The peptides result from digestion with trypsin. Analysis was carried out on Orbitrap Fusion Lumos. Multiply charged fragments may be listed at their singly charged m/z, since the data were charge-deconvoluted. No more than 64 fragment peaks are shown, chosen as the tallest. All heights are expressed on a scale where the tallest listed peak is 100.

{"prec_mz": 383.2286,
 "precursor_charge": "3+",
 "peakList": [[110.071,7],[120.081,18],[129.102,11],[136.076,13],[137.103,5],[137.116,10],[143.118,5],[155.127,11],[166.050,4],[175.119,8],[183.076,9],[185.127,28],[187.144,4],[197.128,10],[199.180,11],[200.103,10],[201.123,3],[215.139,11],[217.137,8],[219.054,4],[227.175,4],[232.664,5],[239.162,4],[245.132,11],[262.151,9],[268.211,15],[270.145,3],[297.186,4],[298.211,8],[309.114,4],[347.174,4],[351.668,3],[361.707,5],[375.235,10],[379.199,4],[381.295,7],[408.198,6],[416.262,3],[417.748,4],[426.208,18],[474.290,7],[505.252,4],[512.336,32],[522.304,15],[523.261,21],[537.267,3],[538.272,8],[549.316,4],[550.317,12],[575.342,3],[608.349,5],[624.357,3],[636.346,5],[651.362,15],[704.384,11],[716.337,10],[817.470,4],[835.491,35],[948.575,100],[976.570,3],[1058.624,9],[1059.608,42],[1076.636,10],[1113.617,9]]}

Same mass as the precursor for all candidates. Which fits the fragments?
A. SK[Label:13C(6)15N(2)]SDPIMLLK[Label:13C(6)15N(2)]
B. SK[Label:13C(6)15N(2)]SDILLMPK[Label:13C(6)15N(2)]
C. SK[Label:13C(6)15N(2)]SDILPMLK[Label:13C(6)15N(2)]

Pick A, SK[Label:13C(6)15N(2)]SDPIMLLK[Label:13C(6)15N(2)].

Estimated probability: 99%
Ion assignments: y1-H2O (137.116), y1 (155.127), y2 (268.211), y3 (381.295), b4-H2O (408.198), b4 (426.208), b5-H2O (505.252), y4 (512.336), b5 (523.261), a6 (608.349), b6 (636.346)